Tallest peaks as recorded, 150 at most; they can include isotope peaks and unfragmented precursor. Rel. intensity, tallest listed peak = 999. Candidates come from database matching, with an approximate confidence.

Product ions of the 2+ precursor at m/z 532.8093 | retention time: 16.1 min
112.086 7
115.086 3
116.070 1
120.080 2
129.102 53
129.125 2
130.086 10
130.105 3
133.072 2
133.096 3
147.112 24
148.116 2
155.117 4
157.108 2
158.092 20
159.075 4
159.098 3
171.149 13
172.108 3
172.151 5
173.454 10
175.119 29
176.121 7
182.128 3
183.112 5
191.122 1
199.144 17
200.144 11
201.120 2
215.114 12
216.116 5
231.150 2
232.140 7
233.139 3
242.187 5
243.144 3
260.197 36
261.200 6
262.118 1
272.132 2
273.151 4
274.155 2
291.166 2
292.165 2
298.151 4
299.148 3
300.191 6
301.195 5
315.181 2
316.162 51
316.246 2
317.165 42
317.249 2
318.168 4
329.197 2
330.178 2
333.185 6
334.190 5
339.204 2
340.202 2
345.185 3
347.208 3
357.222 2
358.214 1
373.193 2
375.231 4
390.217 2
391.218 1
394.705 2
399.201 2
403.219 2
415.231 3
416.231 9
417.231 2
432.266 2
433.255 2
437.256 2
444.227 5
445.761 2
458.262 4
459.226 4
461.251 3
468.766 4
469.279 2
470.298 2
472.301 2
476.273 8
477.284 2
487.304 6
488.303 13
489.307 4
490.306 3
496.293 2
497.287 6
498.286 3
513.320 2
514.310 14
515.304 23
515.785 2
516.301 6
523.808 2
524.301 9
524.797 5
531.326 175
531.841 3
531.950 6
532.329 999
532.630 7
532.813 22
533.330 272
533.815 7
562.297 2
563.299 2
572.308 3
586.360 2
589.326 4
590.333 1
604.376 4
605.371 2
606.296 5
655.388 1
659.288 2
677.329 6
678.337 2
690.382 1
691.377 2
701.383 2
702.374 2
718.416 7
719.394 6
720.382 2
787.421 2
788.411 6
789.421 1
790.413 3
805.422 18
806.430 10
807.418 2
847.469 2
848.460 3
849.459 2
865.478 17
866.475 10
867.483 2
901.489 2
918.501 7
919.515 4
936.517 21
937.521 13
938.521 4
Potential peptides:
1. KAFNKTDLK 99%
Mods: none
Elemental formula: C48H81N13O14
Theoretical neutral mass: 1063.6026 Da
Mass error: +1.4 ppm
Bond coverage: 8 of 8
Observed mass: 1063.604 Da
Residues whose order the peaks leave open: none
Fragment ions: 129.102 -> y1-H2O, 260.197 -> y2, 147.112 -> y1, 532.813 -> precursor^2, 936.517 -> y8, 805.422 -> b7, 865.478 -> y7, 937.521 -> y8 isotope, 130.086 -> y1-NH3, 806.430 -> b7 isotope, 866.475 -> y7 isotope, 524.301 -> precursor-NH3^2, 476.273 -> y4, 918.501 -> b8, 718.416 -> y6, 261.200 -> y2 isotope, 444.227 -> b4-NH3, 242.187 -> y2-H2O, 183.112 -> b2-NH3, 604.376 -> y5, 468.766 -> y8^2, 375.231 -> y3, 938.521 -> y8 2nd isotope, 458.262 -> y4-H2O, 461.251 -> b4, 347.208 -> b3, 848.460 -> y7-NH3, 130.105 -> y1-H2O isotope, 182.128 -> b2-H2O, 523.808 -> precursor-H2O^2, 390.217 -> int FNK, 433.255 -> a4, 120.080 -> immonium F, 867.483 -> y7 2nd isotope, 787.421 -> b7-H2O, 701.383 -> y6-NH3, 330.178 -> b3-NH3, 586.360 -> y5-H2O, 329.197 -> b3-H2O, 849.459 -> y7-NH3 isotope, 847.469 -> y7-H2O, 403.219 -> b7^2, 901.489 -> b8-NH3, 148.116 -> y1 isotope, 394.705 -> b7-NH3^2, 391.218 -> int FNK isotope

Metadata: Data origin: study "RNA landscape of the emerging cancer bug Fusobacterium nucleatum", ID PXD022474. Organism of origin: Fusobacterium nucleatum subsp. nucleatum ATCC 23726. The study maps the RNA landscape of Fusobacterium nucleatum and tests the regulatory sRNA FoxI by proteomics. Total protein or outer membrane fractions were analysed from bacteria carrying an empty vector, a FoxI overexpression plasmid, or a plasmid expressing the mutant FoxI-3C, with a gel region of interest analysed. Conditions of this sample: strain: ATCC 23726. The protease here was trypsin. Instrument: Orbitrap Fusion; fragmentation: HCD.